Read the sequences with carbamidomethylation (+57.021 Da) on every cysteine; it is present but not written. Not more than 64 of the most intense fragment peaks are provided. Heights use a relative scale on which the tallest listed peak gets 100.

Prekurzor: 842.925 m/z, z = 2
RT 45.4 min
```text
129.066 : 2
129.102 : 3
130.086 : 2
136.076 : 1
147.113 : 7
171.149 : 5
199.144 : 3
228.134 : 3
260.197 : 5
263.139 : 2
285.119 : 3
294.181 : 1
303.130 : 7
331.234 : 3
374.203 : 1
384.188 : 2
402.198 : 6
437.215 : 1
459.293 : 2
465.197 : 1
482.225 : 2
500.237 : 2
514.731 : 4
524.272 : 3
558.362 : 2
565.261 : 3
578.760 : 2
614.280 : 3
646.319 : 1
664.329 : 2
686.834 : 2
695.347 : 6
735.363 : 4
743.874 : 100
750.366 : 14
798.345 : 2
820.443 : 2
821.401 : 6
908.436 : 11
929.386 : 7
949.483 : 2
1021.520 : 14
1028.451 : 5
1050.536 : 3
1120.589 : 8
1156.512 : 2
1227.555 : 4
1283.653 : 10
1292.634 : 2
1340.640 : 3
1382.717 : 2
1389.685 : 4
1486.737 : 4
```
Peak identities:
129.102: y1-H2O+
130.086: y1-NH3+
136.076: imm. Y
147.113: y1+
285.119: b3-H2O+
294.181: y2+
303.130: b3+
374.203: a4+
384.188: b4-H2O+
402.198: b4+
524.272: y4+
565.261: b5+
646.319: b6-H2O+
664.329: b6+
750.366: y6+
821.401: y7+
908.436: y8+
1021.520: y9+
1120.589: y10+
1283.653: y11+
1382.717: y12+
First choice: SSQVYVLSAPETEFK
Probability: 99%
Mods: none; Molecular formula: C76H117N17O26; Cleavages seen: 10 of 14; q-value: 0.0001; Protein's organism: Synechocystis sp.; Order not fixed by the main ion series: S1-Q3, P10-E11, T12-E13

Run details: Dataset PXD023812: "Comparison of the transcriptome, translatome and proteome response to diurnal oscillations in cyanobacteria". Organism of origin: Synechocystis sp. PCC 6803 substr. GT-I. Experimental condition: strain: PCC 6803 substrain GT-I; material: cells; medium: BG-11; setting: turbidostat photobioreactor, artificial day-night light regime, 7% CO2. The digesting enzyme was trypsin. Instrument: Q Exactive HF, HCD.